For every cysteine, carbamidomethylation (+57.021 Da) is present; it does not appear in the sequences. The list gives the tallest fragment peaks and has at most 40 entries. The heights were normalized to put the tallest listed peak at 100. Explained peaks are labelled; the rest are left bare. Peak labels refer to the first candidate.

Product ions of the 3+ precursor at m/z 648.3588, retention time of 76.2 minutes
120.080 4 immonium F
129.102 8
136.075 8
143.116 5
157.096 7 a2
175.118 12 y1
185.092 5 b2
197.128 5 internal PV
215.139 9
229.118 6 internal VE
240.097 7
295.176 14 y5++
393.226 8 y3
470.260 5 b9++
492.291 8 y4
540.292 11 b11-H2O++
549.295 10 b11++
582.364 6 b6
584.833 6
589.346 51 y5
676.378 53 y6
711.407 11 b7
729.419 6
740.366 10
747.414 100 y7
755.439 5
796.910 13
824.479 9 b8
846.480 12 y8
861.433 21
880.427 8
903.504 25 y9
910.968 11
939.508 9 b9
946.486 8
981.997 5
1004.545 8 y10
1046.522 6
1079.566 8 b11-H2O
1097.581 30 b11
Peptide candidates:
1. SPGKLVELDTGVASPVFAR 99%
Modifications: none
Backbone bonds with an ion: 13 of 18
Residues whose order the peaks leave open: S1-P2, G3-V6, F17-A18

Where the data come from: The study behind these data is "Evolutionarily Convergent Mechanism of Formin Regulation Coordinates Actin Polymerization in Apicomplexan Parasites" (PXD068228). The sample originates from Toxoplasma gondii ME49. Experimental condition: strain: ME49; extract: in-gel tryptic digest. The proteins underwent trypsin digestion. Instrument used: Orbitrap Eclipse.